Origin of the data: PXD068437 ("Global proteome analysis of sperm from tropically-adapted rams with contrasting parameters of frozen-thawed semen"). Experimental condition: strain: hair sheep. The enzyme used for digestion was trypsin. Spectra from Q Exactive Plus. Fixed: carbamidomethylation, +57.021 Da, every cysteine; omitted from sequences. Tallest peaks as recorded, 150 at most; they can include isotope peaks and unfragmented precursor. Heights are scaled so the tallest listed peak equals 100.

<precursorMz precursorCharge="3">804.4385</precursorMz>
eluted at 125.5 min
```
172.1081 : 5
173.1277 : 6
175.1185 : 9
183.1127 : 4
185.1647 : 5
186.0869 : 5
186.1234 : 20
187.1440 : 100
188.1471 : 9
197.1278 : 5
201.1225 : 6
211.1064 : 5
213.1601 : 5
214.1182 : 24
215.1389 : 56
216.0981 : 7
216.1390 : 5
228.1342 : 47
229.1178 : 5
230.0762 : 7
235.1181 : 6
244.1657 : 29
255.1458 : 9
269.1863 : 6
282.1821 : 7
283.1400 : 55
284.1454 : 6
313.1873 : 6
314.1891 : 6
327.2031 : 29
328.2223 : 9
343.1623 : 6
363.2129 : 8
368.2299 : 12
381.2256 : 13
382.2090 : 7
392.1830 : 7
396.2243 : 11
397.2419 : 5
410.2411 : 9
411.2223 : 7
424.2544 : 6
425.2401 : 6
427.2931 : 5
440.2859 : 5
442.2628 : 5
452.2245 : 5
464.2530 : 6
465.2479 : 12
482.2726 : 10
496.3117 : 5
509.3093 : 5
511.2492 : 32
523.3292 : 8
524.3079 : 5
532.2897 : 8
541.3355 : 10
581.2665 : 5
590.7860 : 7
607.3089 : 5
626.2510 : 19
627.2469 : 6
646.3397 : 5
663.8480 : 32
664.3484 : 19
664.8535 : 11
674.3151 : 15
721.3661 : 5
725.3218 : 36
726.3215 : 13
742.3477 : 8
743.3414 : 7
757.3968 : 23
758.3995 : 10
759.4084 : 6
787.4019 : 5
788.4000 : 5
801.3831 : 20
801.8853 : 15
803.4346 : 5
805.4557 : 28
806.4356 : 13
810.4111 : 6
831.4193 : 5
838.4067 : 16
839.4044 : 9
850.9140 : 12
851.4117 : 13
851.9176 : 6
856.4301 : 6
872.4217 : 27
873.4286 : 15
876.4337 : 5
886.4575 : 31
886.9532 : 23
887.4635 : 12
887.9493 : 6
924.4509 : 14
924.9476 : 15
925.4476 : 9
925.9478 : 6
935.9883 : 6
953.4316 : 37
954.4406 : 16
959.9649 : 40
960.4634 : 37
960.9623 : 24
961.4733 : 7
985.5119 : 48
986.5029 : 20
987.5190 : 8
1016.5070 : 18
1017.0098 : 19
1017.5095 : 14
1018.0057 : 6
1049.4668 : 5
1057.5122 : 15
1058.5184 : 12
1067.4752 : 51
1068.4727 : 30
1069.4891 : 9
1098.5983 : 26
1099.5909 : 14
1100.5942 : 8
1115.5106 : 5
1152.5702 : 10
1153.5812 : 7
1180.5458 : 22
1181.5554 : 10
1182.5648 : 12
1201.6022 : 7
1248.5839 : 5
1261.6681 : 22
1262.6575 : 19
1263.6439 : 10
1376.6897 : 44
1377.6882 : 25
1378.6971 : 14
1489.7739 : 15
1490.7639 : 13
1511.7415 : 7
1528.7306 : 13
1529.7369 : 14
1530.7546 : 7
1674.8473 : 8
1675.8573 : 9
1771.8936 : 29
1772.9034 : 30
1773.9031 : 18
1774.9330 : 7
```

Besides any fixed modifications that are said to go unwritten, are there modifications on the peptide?
The answer is no.

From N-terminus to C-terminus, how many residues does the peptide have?
The peptide has 21 residues.

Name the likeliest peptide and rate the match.
TLLNVVPGQIDYILDQFTHPK
Confidence: 99%
Close rivals: none

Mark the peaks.
  244.1657 y2
  381.2256 y3
  482.2726 y4
  757.3968 y6
  872.4217 y7
  985.5119 y8
  1098.5983 y9
  1261.6681 y10
  1376.6897 y11
  1489.7739 y12
  1674.8473 y14
  1771.8936 y15
  886.4575 y15++
  935.9883 y16++
  215.1389 b2
  328.2223 b3
  442.2628 b4
  541.3355 b5
  363.2129 y3-H2O
  464.2530 y4-H2O
  465.2479 y4-NH3
  197.1278 b2-H2O
  424.2544 b4-H2O
  425.2401 b4-NH3
  523.3292 b5-H2O
  524.3079 b5-NH3
  187.1440 a2
  283.1400 internal PGQ
  313.1873 internal NVV
  327.2031 internal LNV
  382.2090 internal VPGQ
  392.1830 internal IDY
  396.2243 internal PGQI
  410.2411 internal NVVP
  440.2859 internal LLNV
  511.2492 internal PGQID
  674.3151 internal PGQIDY
  188.1471 a2 M+1
  284.1454 internal PGQ M+1
  758.3995 y6 M+1
  759.4084 y6 M+2
  873.4286 y7 M+1
  886.9532 y15++ M+1
  1377.6882 y11 M+1
  1378.6971 y11 M+2
  1675.8573 y14 M+1
  1772.9034 y15 M+1
  1773.9031 y15 M+2

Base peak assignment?
m/z 187.1440 corresponds to a2, i.e. the first 2 residues (TL), charge 1+, minus CO.

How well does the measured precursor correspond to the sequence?
m/z (calc) = 804.4372; error = +1.7 ppm.

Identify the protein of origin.
Prominin-1 (JEQ12_017633, A0A836AG20), residues 194 to 214; the same sequence is also encoded elsewhere (other genes: 1).

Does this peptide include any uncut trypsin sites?
Missed cleavages: none.